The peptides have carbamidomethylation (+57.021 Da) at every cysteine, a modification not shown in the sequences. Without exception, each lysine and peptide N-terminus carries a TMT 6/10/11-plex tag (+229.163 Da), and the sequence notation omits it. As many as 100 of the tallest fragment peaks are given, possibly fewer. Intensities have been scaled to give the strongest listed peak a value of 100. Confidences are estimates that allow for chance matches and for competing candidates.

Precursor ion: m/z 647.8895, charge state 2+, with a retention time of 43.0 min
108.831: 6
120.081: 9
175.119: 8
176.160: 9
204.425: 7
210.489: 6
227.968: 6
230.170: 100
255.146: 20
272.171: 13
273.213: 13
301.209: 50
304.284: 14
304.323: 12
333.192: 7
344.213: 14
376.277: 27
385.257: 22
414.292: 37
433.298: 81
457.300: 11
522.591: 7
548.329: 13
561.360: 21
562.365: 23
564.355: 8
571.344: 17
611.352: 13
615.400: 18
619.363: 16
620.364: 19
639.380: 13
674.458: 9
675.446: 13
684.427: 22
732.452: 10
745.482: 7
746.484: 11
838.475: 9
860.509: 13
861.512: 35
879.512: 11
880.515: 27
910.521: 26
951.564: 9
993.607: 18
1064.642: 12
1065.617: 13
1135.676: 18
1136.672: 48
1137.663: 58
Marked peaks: intact tag at 230.170, b6 at 910.521, b4 at 684.427, y3 at 385.257, y2-NH3 at 255.146, b3 at 571.344, b1 at 344.213, y2 at 272.171, p-NH3++ at 639.380, y5 at 611.352, b2 at 457.300, y8 at 951.564, y7 at 838.475, y1 at 175.119
Candidate sequences:
- NINLPEIPR, high, 99%
Molecular formula: C55[13C]4H100N15[15N]O16 | Calculated monoisotopic mass: 1293.7608 Da | Error: +2.8 ppm | Matched intensity: 29% | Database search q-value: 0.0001 | Precursor neutral mass: 1293.764 Da | Stretches of unproven order: P5-E6
Looks chimeric with: AIFLADGK, 2+, precursor 646.90. Ions: y1 at 376.277, b2 at 414.292, y2 at 433.298, y3 at 548.329, b3 at 561.360, y4 at 619.363, y5 at 732.452, b5 at 745.482, b6 at 860.509, y6 at 879.512

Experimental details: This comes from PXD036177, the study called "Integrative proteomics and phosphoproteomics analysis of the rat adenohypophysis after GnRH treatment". The biological source of the sample is Rattus norvegicus. The sample: material: adenohypophysis; multiplexed conditions: negative control and GnRH (gonadorelin) treated. Peptides were generated by digestion with trypsin. Note that the data were acquired on Q Exactive HF with HCD fragmentation.